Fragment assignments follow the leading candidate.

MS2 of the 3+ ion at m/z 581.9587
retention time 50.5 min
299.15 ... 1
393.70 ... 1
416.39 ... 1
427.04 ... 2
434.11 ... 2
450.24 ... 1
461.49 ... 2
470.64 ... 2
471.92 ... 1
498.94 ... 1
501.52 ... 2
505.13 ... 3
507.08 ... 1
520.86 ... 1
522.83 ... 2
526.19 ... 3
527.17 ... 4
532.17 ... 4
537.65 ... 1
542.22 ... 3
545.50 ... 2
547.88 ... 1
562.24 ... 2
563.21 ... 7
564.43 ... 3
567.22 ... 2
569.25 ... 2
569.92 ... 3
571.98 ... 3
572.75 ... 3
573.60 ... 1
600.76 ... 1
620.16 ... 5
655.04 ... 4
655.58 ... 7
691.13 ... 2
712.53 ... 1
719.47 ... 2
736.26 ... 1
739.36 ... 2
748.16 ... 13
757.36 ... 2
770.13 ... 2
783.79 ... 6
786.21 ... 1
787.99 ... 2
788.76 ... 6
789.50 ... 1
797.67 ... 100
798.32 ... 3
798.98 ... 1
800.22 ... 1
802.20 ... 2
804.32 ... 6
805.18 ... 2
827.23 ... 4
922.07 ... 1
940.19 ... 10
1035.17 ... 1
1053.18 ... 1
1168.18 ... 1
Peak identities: 434.11 (y4), 505.13 (y5 +A), 691.13 (y7 +DA), 804.32 (y8 +I), 542.22 (b6), 770.13 (b8 +LD), 827.23 (b9 +G), 940.19 (b10 +I), 470.64 (b10^2), 527.17 (b11^2 +I), 620.16 (b13^2 +DA), 748.16 (b16^2 +AQG), 797.67 (b17^2 +V), 739.36 (b16-18^2), 788.76 (b17-18^2), 805.18 (y8+i)
Leading candidate: AGAVENLDGIIDAAQGVM, probability 90%
Monoisotopic mass: 1742.8509 Da; Error: +1.9 ppm; Bond coverage: 9 of 17; Protein: Pyruvate kinase (pykA, Q9HSA5); Protein's organism: Halobacterium salinarum; Measured neutral mass: 1742.854 Da; Specificity: one end was not made by the enzyme; Residues whose order the peaks leave open: A1-N6, L7-D8, D12-A13, Q15-G16

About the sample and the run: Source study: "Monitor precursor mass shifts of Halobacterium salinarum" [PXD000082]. Species listed for the study: Halobacterium salinarum and Homo sapiens. Experimental condition: strain: NRC-1; material: gas vesicle-depleted cell lysate; medium: complex Halobacterium medium with trace metals (CM+). Digestion of the proteins employed trypsin. Precursors were fragmented using CID; instrument: LTQ Orbitrap. Fragments were measured at unit resolution, so match them within 0.5 m/z.